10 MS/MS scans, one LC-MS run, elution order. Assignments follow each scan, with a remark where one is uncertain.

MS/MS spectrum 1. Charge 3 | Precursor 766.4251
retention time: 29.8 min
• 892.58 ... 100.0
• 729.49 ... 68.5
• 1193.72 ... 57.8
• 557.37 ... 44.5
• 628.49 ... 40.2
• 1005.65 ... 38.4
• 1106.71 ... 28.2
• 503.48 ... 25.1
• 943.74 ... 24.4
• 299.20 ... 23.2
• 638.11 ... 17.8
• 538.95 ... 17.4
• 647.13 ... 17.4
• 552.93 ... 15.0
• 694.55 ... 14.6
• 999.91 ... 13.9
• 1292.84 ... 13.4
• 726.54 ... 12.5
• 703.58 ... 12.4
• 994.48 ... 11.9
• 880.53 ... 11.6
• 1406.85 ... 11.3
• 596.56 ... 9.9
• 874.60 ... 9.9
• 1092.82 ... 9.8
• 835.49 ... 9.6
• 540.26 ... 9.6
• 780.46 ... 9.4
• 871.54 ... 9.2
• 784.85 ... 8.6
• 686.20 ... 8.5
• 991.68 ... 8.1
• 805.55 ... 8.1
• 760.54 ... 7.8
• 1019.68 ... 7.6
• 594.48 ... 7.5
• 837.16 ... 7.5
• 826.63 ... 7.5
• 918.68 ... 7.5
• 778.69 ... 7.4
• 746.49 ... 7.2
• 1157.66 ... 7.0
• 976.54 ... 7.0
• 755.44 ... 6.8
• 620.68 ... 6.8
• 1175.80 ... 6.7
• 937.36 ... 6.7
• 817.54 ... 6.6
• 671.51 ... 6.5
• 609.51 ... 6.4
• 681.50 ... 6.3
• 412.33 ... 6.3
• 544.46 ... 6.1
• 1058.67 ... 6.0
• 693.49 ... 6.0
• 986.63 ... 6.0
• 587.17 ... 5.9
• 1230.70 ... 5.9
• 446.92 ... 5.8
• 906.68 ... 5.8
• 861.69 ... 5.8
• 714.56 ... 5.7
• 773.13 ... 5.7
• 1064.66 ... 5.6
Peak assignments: none made
Best match: unidentified

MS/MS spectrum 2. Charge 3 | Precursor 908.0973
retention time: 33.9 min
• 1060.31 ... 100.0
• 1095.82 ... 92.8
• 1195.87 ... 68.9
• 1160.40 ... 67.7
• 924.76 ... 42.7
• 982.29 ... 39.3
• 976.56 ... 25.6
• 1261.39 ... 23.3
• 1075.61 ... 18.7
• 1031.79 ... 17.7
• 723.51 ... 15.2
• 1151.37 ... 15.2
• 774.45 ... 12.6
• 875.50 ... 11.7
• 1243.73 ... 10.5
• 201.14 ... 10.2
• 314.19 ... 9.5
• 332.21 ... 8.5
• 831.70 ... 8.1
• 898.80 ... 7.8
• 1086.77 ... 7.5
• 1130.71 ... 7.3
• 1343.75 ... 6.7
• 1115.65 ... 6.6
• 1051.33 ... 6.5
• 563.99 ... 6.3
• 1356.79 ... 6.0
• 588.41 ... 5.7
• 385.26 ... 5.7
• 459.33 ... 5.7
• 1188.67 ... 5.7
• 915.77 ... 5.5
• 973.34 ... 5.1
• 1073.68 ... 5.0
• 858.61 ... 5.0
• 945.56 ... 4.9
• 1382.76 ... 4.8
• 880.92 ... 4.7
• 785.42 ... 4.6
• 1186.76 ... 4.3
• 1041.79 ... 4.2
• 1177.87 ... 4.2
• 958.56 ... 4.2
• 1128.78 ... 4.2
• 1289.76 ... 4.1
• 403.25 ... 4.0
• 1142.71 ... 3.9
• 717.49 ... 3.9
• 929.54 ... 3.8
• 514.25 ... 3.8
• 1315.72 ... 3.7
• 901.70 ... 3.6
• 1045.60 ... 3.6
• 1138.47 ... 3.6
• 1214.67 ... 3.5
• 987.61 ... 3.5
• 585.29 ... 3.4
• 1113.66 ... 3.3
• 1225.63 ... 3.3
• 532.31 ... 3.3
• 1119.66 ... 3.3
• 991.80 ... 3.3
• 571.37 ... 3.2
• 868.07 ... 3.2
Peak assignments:
459.33	y4
588.41	y5
717.49	y6
774.45	y7
875.50	y8
976.56	y9
1075.61	y10
1188.67	y11
1289.76	y12
723.51	y13++
831.70	y15++
924.76	y16++
982.29	y17++
1031.79	y18++
1060.31	y19++
1095.82	y20++
1195.87	y22++
1261.39	y23++
201.14	b2
332.21	b3
403.25	b4
532.31	b5
571.37	y5-NH3
958.56	y9-H2O
314.19	b3-H2O
514.25	b5-H2O
585.29	b6-H2O
1160.40	y21++ or b22++
Best match: EAMAEAGVDWTDRTLVTTGEEGNLR picked at isotope +1
Reliability: 99%
Next best: n/a
PTMs: none
Chemical formula: C113H181N33O43S
Bonds covered: 19 of 24

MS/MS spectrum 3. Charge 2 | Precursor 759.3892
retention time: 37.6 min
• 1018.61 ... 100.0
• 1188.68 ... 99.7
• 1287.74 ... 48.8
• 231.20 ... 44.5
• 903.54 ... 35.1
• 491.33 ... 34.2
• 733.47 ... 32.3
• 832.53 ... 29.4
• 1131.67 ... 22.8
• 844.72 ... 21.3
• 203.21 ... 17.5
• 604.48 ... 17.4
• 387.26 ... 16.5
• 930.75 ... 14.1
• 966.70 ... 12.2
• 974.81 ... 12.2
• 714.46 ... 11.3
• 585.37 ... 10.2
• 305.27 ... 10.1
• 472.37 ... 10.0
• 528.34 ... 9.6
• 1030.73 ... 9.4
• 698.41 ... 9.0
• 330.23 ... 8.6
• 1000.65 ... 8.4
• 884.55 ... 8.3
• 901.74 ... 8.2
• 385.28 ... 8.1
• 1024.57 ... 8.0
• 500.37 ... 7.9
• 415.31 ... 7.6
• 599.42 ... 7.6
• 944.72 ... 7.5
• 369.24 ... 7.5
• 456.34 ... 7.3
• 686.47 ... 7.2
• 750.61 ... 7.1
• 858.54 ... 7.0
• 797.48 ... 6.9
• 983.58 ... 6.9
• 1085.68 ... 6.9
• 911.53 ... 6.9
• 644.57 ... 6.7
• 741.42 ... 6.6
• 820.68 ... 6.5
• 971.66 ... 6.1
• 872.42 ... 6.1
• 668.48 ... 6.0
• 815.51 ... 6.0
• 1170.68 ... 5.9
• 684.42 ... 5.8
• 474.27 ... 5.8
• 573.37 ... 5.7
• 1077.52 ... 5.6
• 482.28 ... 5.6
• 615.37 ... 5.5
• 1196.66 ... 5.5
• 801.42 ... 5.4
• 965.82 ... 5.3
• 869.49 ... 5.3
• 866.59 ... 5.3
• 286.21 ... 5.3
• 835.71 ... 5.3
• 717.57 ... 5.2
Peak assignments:
305.27	y3
491.33	y4
604.48	y5
733.47	y6
832.53	y7
903.54	y8
1018.61	y9
1131.67	y10
1188.68	y11
1287.74	y12
644.57	y12++
231.20	b2
330.23	b3
387.26	b4
500.37	b5
615.37	b6
686.47	b7
474.27	y4-NH3
815.51	y7-NH3
1000.65	y9-H2O
1170.68	y11-H2O
369.24	b4-H2O
482.28	b5-H2O
668.48	b7-H2O
1196.66	b11-NH3
203.21	a2
472.37	a5
750.61	p-H2O++
Best match: TEVGIDAVEIWTGK
Reliability: 90%
Next best: n/a
PTMs: none
Chemical formula: C68H108N16O23
Bonds covered: 10 of 13

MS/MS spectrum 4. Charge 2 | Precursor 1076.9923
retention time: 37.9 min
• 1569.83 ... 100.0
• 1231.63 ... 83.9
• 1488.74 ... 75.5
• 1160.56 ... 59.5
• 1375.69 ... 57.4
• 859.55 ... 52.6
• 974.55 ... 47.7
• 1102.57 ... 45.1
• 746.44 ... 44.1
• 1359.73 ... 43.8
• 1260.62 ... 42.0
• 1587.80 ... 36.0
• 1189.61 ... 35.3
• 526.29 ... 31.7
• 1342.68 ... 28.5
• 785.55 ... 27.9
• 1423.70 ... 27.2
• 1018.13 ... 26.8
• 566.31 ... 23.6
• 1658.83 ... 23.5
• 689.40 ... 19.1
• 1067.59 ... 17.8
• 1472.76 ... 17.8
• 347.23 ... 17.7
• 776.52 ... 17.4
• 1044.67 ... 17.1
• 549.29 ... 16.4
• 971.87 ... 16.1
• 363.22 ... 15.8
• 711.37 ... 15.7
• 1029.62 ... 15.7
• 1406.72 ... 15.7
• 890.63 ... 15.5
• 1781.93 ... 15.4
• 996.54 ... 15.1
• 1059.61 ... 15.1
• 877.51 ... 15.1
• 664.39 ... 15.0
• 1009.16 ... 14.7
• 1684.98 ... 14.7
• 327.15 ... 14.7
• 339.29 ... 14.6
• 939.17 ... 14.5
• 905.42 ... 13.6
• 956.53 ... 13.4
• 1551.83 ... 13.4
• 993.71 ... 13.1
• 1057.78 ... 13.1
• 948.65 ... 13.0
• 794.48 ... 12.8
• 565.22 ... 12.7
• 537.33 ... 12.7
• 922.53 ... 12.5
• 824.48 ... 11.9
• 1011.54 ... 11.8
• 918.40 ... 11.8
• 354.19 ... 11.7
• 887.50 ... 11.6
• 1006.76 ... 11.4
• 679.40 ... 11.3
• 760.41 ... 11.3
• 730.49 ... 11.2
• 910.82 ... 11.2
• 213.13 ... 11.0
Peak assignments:
1102.57	y9
1189.61	y10
1260.62	y11
1375.69	y12
1488.74	y13
1587.80	y14
794.48	y14++
1658.83	y15
996.54	y18++
347.23	b3
565.22	b5
664.39	b6
679.40	y12-H2O++
785.55	y14-H2O++
760.41	b7-NH3
537.33	a5
1067.59	p-H2O++
Best match: C[Carbamidomethyl]ADFAVLDASPWEESDAIR picked at isotope +1
Reliability: 99%
Next best: n/a
PTMs: carbamidomethylation on C1
Chemical formula: C93H138N24O33S
Bonds covered: 9 of 18

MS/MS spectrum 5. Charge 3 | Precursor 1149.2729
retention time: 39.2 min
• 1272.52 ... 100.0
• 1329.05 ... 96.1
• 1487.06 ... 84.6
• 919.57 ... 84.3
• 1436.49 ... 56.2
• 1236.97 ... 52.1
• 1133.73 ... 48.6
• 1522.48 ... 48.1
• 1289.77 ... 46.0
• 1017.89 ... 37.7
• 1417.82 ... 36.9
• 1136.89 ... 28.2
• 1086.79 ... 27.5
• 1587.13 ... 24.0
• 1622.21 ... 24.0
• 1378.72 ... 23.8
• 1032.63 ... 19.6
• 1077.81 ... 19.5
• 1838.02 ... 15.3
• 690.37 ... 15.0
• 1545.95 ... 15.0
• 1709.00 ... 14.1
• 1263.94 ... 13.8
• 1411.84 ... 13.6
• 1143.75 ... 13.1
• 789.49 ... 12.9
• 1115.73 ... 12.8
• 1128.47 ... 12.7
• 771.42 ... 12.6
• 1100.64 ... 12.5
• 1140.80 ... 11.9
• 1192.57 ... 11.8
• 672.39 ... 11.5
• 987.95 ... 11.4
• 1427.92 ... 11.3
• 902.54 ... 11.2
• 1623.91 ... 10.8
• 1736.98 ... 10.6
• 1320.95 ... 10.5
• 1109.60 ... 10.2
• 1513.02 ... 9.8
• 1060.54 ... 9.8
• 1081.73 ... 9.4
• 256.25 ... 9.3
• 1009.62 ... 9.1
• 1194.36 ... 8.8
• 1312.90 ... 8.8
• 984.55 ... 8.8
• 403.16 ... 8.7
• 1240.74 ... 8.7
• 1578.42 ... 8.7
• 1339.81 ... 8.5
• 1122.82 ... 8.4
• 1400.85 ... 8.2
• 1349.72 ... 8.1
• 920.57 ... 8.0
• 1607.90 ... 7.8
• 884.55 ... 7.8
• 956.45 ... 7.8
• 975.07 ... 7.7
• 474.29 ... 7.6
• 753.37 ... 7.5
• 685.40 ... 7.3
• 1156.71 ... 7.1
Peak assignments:
919.57	y9
1032.63	y10
1133.73	y11
1289.77	y13
1417.82	y14
1545.95	y15
1709.00	y16
1838.02	y17
1017.89	y19++
1136.89	y21++
1236.97	y23++
1272.52	y24++
1329.05	y25++
1378.72	y26++
1622.21	y31++
1081.73	y31+++
403.16	b4
474.29	b5
690.37	b7
789.49	b8
902.54	b9
1060.54	b11
1411.84	b14
1607.90	b16
1736.98	b17
1156.71	b22++
1263.94	b24++
1115.73	y11-H2O
1400.85	y14-NH3
1513.02	y29-H2O++
256.25	b3-H2O
672.39	b7-H2O
771.42	b8-H2O
884.55	b9-H2O
956.45	b10-NH3
920.57	y9 iso1
Best match: TTAEATDVIASLTHPVEYKQGVTLPSFAGLTAR picked at isotope +1
Reliability: 98%
Next best: n/a
PTMs: none
Chemical formula: C153H246N40O50
Bonds covered: 18 of 32

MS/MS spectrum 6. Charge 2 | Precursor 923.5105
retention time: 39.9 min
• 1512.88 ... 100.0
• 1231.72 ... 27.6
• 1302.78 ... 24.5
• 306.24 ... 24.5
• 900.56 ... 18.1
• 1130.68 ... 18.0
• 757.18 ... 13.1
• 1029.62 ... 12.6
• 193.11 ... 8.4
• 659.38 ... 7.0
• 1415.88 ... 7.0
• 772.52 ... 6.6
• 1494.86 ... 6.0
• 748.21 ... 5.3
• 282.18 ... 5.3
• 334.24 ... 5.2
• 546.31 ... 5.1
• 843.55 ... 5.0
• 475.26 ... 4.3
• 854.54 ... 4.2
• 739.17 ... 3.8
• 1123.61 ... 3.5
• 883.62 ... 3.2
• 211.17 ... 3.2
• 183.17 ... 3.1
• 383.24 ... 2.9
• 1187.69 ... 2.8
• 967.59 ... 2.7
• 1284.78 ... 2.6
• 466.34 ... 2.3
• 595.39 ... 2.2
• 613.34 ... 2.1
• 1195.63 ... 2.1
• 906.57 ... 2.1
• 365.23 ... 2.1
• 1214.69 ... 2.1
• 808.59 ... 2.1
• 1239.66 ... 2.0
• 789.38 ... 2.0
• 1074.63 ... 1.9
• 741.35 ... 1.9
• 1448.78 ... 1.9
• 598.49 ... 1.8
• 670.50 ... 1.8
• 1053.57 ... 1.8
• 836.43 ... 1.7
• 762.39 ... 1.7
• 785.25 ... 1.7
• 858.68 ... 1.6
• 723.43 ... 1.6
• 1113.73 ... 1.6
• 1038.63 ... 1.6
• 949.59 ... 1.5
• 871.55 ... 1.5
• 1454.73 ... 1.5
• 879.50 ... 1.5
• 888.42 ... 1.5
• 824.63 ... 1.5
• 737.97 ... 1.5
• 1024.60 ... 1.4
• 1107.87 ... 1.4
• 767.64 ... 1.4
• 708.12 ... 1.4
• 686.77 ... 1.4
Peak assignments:
475.26	y4
546.31	y5
659.38	y6
772.52	y7
843.55	y8
900.56	y9
1029.62	y10
1130.68	y11
1231.72	y12
1302.78	y13
1415.88	y14
1512.88	y15
757.18	y15++
334.24	b2
1074.63	b10
1187.69	b11
883.62	y9-NH3
1214.69	y12-NH3
1284.78	y13-H2O
1494.86	y15-H2O
193.11	a1
306.24	a2
789.38	a7
Best match: [Carbamidomethyl]-YLPLATTEGALLASVNR
Reliability: 55%
Next best: anything else 45%

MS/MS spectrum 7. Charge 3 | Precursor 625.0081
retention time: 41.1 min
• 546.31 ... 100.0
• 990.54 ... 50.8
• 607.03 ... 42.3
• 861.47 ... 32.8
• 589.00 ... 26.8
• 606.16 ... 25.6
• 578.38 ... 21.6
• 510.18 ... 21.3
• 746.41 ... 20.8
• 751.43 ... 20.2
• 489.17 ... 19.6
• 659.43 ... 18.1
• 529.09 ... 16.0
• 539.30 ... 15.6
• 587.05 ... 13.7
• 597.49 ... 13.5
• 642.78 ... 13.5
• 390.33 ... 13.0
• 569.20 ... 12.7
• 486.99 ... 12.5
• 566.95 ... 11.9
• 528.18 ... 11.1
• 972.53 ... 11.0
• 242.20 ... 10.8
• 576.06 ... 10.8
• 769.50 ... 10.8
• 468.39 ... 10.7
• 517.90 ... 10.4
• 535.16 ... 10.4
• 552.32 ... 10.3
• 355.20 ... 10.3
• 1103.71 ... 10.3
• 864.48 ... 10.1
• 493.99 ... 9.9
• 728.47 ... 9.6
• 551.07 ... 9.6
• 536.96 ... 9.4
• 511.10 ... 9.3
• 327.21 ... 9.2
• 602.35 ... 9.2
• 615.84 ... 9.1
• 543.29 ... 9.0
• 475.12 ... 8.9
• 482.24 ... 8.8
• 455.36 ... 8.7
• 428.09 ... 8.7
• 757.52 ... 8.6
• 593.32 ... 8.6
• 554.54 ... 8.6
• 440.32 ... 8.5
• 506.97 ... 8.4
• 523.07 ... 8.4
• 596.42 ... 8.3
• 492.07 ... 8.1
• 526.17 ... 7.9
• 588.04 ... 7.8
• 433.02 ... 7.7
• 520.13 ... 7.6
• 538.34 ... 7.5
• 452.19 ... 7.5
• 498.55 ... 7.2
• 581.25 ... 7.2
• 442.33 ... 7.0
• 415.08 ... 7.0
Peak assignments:
390.33	y3
489.17	y4
546.31	y5
659.43	y6
746.41	y7
861.47	y8
990.54	y9
1103.71	y10
552.32	y10++
242.20	b3
355.20	b4
468.39	b5
539.30	b6
769.50	b8
607.03	b12++
728.47	y7-H2O
972.53	y9-H2O
751.43	b8-H2O
433.02	b9-H2O++
440.32	a5
Best match: VAAIIAETIEDSLGVNTR picked at isotope +1
Reliability: 99%
Next best: n/a
PTMs: none
Chemical formula: C80H138N22O29
Bonds covered: 12 of 17

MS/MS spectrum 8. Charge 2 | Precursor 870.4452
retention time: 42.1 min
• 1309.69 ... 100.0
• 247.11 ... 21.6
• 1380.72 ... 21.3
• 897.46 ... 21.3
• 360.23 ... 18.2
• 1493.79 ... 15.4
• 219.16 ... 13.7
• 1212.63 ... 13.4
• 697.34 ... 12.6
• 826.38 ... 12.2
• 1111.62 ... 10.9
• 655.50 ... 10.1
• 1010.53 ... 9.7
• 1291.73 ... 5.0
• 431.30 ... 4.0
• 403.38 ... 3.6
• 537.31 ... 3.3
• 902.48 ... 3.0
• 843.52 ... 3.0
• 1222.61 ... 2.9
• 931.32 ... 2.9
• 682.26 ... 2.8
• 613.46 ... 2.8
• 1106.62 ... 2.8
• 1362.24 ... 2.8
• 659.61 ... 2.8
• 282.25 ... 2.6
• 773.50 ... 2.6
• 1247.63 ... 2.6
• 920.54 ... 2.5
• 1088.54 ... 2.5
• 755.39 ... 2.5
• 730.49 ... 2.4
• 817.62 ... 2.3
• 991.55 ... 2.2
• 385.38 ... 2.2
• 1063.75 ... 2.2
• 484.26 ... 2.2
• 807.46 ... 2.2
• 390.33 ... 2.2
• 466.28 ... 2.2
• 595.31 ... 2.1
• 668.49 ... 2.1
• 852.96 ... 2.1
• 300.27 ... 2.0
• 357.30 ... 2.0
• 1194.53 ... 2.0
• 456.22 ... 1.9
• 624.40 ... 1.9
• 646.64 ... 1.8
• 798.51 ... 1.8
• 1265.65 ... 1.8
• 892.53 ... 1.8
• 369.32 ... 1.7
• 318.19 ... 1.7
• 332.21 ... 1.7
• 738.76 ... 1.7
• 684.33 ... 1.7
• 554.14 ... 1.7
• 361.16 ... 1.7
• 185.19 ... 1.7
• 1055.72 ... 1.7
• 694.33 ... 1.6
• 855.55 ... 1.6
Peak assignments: none made
Best match: no confident match

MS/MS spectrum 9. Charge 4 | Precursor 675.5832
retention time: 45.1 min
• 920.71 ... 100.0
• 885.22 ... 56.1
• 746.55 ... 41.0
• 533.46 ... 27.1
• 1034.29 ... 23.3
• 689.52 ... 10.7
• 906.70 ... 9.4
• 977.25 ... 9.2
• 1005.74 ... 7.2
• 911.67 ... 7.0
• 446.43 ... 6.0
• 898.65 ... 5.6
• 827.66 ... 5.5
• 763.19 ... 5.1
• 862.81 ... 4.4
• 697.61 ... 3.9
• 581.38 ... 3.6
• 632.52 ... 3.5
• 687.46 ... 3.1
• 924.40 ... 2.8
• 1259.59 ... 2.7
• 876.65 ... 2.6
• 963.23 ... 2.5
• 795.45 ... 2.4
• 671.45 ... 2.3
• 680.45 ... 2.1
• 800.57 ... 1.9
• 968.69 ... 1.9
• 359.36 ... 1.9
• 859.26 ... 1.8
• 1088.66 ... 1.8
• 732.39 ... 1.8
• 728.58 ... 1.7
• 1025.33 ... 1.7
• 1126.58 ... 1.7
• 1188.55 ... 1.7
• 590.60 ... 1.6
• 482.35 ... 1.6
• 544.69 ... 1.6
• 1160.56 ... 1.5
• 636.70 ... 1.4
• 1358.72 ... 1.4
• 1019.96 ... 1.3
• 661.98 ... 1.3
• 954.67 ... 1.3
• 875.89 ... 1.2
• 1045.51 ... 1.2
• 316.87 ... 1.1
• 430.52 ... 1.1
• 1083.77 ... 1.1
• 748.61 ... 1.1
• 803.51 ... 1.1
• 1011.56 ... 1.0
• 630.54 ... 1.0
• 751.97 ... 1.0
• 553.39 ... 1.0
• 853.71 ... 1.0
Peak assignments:
446.43	y4
533.46	y5
632.52	y6
689.52	y7
746.55	y8
581.38	b6
680.45	b7
795.45	b8
924.40	b9
697.61	b13++
763.19	b14++
827.66	b15++
885.22	b16++
920.71	b17++
977.25	b18++
1005.74	b19++
1034.29	b20++
671.45	y7-H2O
911.67	b17-H2O++
Best match: GGTEHVVDEIERAMEDAIGGVSSALR picked at isotope +1
Reliability: 99%
Next best: n/a
PTMs: none
Chemical formula: C111H184N34O42S
Bonds covered: 14 of 25

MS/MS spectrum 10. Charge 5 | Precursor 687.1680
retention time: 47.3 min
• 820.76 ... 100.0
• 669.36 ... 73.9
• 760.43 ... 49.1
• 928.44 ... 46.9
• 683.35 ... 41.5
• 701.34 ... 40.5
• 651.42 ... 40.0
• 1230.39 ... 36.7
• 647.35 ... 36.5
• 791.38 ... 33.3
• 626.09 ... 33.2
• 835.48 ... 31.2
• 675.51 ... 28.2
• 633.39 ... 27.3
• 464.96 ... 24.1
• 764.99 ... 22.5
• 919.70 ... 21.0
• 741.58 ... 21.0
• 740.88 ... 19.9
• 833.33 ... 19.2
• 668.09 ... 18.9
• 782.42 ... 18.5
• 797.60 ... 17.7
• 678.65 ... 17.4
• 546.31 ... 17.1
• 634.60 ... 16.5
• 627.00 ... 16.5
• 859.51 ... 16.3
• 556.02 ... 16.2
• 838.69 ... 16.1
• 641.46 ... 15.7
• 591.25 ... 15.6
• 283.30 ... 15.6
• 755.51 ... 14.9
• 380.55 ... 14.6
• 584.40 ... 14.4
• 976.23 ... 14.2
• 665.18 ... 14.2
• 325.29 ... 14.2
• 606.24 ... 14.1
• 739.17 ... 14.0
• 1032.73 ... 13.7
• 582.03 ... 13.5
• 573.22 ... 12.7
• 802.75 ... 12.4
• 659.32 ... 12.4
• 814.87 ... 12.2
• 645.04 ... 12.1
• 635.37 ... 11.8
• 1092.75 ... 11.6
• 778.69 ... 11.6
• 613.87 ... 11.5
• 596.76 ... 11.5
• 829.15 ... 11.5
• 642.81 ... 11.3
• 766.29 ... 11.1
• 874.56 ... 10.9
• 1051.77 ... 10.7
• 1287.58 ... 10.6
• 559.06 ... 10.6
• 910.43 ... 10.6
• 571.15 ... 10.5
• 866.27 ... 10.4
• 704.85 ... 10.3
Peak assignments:
546.31	y4
647.35	y5
760.43	y6
859.51	y7
764.99	y13++
919.70	y16++
976.23	y17++
651.42	y17+++
1032.73	y18++
835.48	y23+++
791.38	b6
928.44	b7
464.96	b7++
584.40	b10++
740.88	b13++
797.60	b14++
1051.77	b19++
782.42	b21+++
1230.39	b22++
820.76	b22+++
910.43	b7-H2O
874.56	b16-H2O++
701.34	b19+++ or y12++
683.35	p-H2O^5
Best match: VRENYEHPAATVLLTAHQALEDLVLTKNER picked at isotope +1
Reliability: 99%
Next best: n/a
PTMs: none
Chemical formula: C150H244N44O48
Bonds covered: 14 of 29

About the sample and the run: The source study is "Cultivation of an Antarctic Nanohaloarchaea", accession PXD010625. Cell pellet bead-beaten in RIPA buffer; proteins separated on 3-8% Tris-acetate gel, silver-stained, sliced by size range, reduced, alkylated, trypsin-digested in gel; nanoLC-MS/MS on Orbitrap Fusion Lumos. Sample conditions: run type: fraction series; organism: Candidatus Nanohaloarchaeum antarcticus with Halorubrum lacusprofundi (enrichment co-culture); material: cells (whole cell protein extract); extract: SDS-PAGE gel slice, in-gel trypsin digest; fraction: gel slice 52-95 kDa. Enzyme used for proteolysis: trypsin. Note that the instrument was Orbitrap Fusion Lumos. Fragment masses are of low resolution, good to about 0.5 m/z.